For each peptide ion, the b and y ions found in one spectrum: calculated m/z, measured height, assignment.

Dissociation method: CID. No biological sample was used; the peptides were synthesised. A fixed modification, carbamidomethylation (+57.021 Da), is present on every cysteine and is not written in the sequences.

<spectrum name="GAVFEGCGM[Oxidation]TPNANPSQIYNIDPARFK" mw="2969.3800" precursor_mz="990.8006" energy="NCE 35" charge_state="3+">
<mz>375.203 450.282 480.767 504.245 561.267 562.298 618.372 682.870 721.297 726.386 733.399 774.912 778.319 831.934 846.483 867.452 924.474 925.354 960.526 973.000 1023.524 1026.402 1097.042 1123.455 1125.552 1205.568 1234.078 1236.674 1237.498 1298.600 1308.535 1339.110 1364.732 1372.134 1412.645 1421.668 1422.578 1519.630 1548.817 1734.721 1847.805</mz>
<height>10 10 40 50 30 110 350 30 40 30 170 460 20 230 30 70 50 120 100 330 360 120 60 50 440 230 999 30 30 420 80 20 20 240 40 10 140 10 10 20 20</height>
<label>"b4" "y3" "y8 2+" "b5" "b6" "y9 2+" "y5" "y11 2+" "b7" "y12 2+" "y6" "y13 2+" "b8" "y14 2+" "y7" "y15 2+" "y16 2+" "b9" "y8" "y17 2+" "y18 2+" "b10" "y19 2+" "b11" "y20 2+" "y21 2+" "y22 2+" "y10" "b12" "y23 2+" "b13" "b25 2+" "y11" "y24 2+" "b26 2+" "y25 2+" "b14" "b15" "y13" "b17" "b18"</label>
</spectrum>

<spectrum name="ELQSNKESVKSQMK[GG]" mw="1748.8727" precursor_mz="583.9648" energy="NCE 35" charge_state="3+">
<mz>243.134 261.156 368.195 371.193 392.196 415.206 417.729 458.225 461.245 508.256 520.255 525.766 572.267 589.814 607.287 615.820 646.835 679.849 690.351 700.362 735.382 745.369 754.380 810.922 829.405 834.450 916.437 921.482 1015.505</mz>
<height>70 480 20 30 200 20 20 40 120 20 20 30 999 30 170 70 70 130 320 30 150 639 599 50 50 40 20 40 90</height>
<label>"b2" "y1" "y5 2+" "b3" "y2" "b7 2+" "y6 2+" "b4" "y7 2+" "b9 2+" "y3" "y8 2+" "b5" "y9 2+" "y4" "b11 2+" "y10 2+" "b12 2+" "y11 2+" "b6" "y5" "b13 2+" "y12 2+" "y13 2+" "b7" "y6" "b8" "y7" "b9"</label>
</spectrum>

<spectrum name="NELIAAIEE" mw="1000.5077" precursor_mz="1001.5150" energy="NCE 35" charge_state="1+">
<mz>357.177 461.224 470.261 532.261 541.298 612.335 645.345 725.419 758.429 854.462</mz>
<height>70 10 70 90 110 599 60 999 40 619</height>
<label>"b3" "y4" "b4" "y5" "b5" "b6" "y6" "b7" "y7" "b8"</label>
</spectrum>

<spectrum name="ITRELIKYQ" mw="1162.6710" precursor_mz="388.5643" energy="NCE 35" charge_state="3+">
<mz>147.076 215.139 276.163 307.187 310.140 332.705 363.729 371.240 438.235 475.277 500.283 509.308 525.801 551.319 613.367</mz>
<height>20 20 20 40 20 10 10 20 80 180 50 40 999 100 40</height>
<label>"y1" "b2" "y4 2+" "b5 2+" "y2" "y5 2+" "b6 2+" "b3" "y3" "y7 2+" "b4" "b8 2+" "y8 2+" "y4" "b5"</label>
</spectrum>

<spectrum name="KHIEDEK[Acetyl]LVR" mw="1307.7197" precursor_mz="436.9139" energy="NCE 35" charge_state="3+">
<mz>175.119 194.139 254.648 266.161 274.187 279.192 312.161 343.713 376.682 379.245 387.271 401.227 461.735 465.748 508.288 518.277 522.290 557.377 567.811 590.820 623.315 686.420 752.357 801.446 922.463 930.489 1035.547</mz>
<height>240 30 30 80 549 200 200 190 160 190 999 130 490 80 130 250 140 320 90 100 270 90 100 70 40 10 10</height>
<label>"y1" "y3 2+" "b4 2+" "b2" "y2" "y4 2+" "b5 2+" "y5 2+" "b6 2+" "b3" "y3" "y6 2+" "b7 2+" "y7 2+" "b4" "b8 2+" "y8 2+" "y4" "b9 2+" "y9 2+" "b5" "y5" "b6" "y6" "b7" "y7" "b8"</label>
</spectrum>

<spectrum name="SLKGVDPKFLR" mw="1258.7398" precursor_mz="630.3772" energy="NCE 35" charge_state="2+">
<mz>288.203 329.218 330.713 386.240 435.271 466.272 485.308 530.319 586.861 600.335 660.419 775.446 874.515 931.536 1059.631 1085.635</mz>
<height>10 10 20 40 30 80 90 639 40 460 999 190 70 410 50 20</height>
<label>"y2" "b3" "y5 2+" "b4" "y3" "y8 2+" "b5" "y9 2+" "y10 2+" "b6" "y5" "y6" "y7" "y8" "y9" "b10"</label>
</spectrum>

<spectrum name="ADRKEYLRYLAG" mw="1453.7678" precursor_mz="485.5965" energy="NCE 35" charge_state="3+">
<mz>147.076 300.659 343.172 382.190 423.224 428.240 438.732 471.267 516.783 579.325 598.315 600.310 634.859 654.857 690.375 692.409 855.472</mz>
<height>43 100 29 100 71 657 86 128 71 100 157 57 114 970 999 200 57</height>
<label>"y2" "b5 2+" "b3" "b6 2+" "y4" "y7 2+" "b7 2+" "b4" "b8 2+" "y5" "b9 2+" "b5" "y10 2+" "b10 2+" "b11 2+" "y6" "y7"</label>
</spectrum>

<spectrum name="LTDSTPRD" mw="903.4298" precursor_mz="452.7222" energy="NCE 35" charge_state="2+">
<mz>215.139 290.146 330.166 345.656 386.203 387.199 396.180 417.198 488.246 518.246 575.278 615.298 690.305 791.353</mz>
<height>380 10 100 10 40 350 60 260 130 100 200 10 999 100</height>
<label>"b2" "y2" "b3" "y6 2+" "b7 2+" "y3" "y7 2+" "b4" "y4" "b5" "y5" "b6" "y6" "y7"</label>
</spectrum>